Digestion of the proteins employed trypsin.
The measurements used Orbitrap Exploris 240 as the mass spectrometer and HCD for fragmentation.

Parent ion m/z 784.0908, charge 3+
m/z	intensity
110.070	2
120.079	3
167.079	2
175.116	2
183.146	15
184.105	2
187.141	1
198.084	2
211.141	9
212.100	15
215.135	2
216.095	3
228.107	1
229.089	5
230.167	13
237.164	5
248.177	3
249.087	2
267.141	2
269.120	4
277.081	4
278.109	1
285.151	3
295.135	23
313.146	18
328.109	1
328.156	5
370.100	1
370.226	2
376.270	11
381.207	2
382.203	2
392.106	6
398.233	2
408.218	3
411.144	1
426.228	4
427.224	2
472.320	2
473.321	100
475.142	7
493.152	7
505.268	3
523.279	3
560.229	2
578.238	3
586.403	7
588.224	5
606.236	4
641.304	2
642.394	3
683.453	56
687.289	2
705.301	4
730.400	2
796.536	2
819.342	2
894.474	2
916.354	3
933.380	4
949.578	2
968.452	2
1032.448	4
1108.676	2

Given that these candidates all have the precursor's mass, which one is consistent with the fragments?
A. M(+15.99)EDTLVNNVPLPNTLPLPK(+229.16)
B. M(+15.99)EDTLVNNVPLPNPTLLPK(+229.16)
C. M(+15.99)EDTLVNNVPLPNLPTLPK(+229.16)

Selected: A, M(+15.99)EDTLVNNVPLPNTLPLPK(+229.16). Matched fragment ions of the b and y series: 15 for A, 13 for B and 13 for C.

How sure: 0.99
Explained peaks:
y1+ 376.27
y2+ 473.32
y2++ 237.16
y3+ 586.40
y4+ 683.45
y5+ 796.54
y8+ 1108.68
b2+ 277.08
b3+ 392.11
b4+ 493.15
b5+ 606.24
b6+ 705.30
b7+ 819.34
b8+ 933.38
b9+ 1032.45
b3-CH4SO+ 328.11
b4-H2O+ 475.14
b5-H2O+ 588.22
b6-CH4SO+ 641.30
b6-H2O+ 687.29
b8-NH3+ 916.35
b9-CH4SO+ 968.45
a2+ 249.09
a5+ 578.24
int(PL-CO) 183.15
int(PN-CO) 184.11
int(TL-CO) 187.14
int(NT-H2O) 198.08
int(PL) 211.14
int(PN) 212.10
int(TL) 215.14
int(NT) 216.10
int(NN) 229.09
int(PNT-H2O) 295.14
int(PNT) 313.15
int(VNN) 328.16
int(LPNT) 426.23
int(VNNV) 427.22
int(PLPNT) 523.28
cleaved tag 230.17